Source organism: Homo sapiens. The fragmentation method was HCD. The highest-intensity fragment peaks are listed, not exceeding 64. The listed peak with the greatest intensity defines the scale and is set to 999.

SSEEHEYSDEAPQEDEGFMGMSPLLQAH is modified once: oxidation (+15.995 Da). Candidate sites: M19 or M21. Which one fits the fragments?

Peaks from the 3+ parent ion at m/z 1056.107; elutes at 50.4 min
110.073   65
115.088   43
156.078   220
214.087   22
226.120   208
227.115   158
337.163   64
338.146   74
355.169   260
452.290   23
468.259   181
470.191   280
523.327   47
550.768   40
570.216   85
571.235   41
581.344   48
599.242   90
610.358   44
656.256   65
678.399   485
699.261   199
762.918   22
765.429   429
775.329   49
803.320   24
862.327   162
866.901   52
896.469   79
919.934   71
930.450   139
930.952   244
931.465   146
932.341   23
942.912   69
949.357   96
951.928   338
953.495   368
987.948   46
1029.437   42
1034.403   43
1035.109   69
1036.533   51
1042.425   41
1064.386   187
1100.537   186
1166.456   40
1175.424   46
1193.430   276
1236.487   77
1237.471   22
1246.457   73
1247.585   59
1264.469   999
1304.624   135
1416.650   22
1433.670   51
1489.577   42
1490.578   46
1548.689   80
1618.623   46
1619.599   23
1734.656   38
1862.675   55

The ions y8 at 896.469 and y9 at 953.495 fit M19 and not M21. The site is M19, that is, SSEEHEYSDEAPQEDEGFM[+15.9949]GMSPLLQAH.

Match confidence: 0.99
Identified fragments: [(110.073, "H immonium"), (156.078, "y1"), (226.120, "y4-NH3 2+"), (227.115, "y2"), (337.163, "y3-H2O"), (338.146, "y3-NH3"), (452.290, "internal PLLQ"), (468.259, "y4"), (470.191, "internal PQED"), (523.327, "internal PLLQA"), (550.768, "y10 2+"), (570.216, "b5"), (581.344, "y5"), (656.256, "internal PQEDEG"), (678.399, "y6"), (699.261, "b6"), (765.429, "y7"), (862.327, "b7"), (896.469, "y8"), (942.912, "y17-H2O 2+"), (949.357, "b8"), (951.928, "y17 2+"), (953.495, "y9"), (1036.533, "y10-CH4SO"), (1064.386, "b9"), (1100.537, "y10"), (1175.424, "b10-H2O"), (1193.430, "b10"), (1246.457, "b11-H2O"), (1247.585, "y11"), (1264.469, "b11"), (1304.624, "y12"), (1416.650, "y13-NH3"), (1433.670, "y13"), (1489.577, "b13"), (1490.578, "b13 M+1"), (1548.689, "y14"), (1618.623, "b14"), (1862.675, "b16")]